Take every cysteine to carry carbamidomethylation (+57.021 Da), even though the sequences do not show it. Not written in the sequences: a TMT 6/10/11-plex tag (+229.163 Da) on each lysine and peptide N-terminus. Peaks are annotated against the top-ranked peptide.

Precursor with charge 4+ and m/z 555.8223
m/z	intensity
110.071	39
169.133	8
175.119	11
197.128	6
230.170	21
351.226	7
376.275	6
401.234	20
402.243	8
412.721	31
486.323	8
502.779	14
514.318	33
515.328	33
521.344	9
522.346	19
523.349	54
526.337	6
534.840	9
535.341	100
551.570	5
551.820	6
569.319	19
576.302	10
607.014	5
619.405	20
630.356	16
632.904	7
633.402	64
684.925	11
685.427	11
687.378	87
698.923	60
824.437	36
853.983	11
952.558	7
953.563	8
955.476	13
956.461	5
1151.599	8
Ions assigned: b6++ (535.341), y6 (687.378), b8++ (633.402), b9++ (698.923), imm. H (110.071), y7 (824.437), y4 (515.328), b3 (514.318), y7++ (412.721), whole tag (230.170), b2 (401.234), b12+++ (569.319), y5 (630.356), y8 (955.476), internal KPVM (685.427), y1 (175.119), y13++ (853.983), y10++ (576.302), internal PV-CO (169.133), y3 (402.243), a3 (486.323), y10 (1151.599), internal PV (197.128), b6-H2O++ (526.337), precursor-NH3++++ iso1 (551.820), b13+++ (607.014), precursor-NH3++++ (551.570)
Assignment: GNLPTKPVMHGDLVQR
Certainty: 0.99
Mods: only the fixed ones
Share of listed intensity explained: 79%
Bonds covered: 10 of 15
Source protein: Protein kinase domain-containing protein (CTHT_0036940, G0S7N3)
Position in protein: 359-374
Taxon: Chaetomium thermophilum
Neutral mass: 2219.260 Da
Order not fixed by the main ion series: G1-N2, P4-K6, P7-V8, V14-Q15

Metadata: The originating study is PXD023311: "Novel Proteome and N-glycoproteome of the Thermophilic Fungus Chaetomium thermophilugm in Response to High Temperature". Taxon: Thermochaetoides thermophila. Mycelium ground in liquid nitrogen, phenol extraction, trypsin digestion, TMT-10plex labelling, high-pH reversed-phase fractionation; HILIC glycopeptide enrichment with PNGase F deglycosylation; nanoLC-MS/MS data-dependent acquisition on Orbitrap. The peptides result from digestion with trypsin. Spectra were acquired by HCD fragmentation; the instrument was Q Exactive Plus.